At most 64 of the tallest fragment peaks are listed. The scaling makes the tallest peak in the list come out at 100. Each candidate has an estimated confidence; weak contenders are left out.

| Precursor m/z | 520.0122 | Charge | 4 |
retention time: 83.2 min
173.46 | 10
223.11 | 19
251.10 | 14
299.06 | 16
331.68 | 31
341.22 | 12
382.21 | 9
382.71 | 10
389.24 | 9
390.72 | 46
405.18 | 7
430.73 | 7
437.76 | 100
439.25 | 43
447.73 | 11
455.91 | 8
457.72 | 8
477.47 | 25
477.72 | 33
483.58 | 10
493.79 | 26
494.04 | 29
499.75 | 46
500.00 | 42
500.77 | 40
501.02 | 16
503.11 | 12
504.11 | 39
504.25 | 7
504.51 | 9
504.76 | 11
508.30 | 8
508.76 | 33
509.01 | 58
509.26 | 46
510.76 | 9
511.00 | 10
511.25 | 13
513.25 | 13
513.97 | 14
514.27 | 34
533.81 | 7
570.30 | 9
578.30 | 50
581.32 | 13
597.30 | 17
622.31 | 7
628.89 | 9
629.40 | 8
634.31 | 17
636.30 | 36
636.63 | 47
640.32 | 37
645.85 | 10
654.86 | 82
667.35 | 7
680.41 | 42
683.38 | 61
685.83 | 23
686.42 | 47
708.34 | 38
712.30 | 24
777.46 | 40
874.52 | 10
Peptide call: (-17.03)-QTFTHNPLLQHDPSHPPK
Probability: 90%
Elemental formula: C94H137N27O27
Error: +0.9 ppm
Backbone bonds with an ion: 6 of 17
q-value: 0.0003
Protein: Mitochondrial inner membrane protein OXA1L (Oxa1l, Q8BGA9)
Residues: 394-411
Marked peaks:
331.68: y6++
341.22: y3+
405.18: b7++
455.91: y12+++
457.72: y8++
509.26: b9-H2O++
513.25: y9-NH3++
578.30: y10++
708.34: b12++
712.30: b6+

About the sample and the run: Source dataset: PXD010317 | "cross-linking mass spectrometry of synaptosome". This one is from Mus musculus. Experimental condition: run type: fraction series; strain: C57BL/6; material: hippocampus; extract: synaptosome fraction; treatment: DSSO cross-linking; fraction: SCX fraction 18. Digestion: trypsin. Acquisition details: instrument LTQ Orbitrap Elite, fragmentation CID.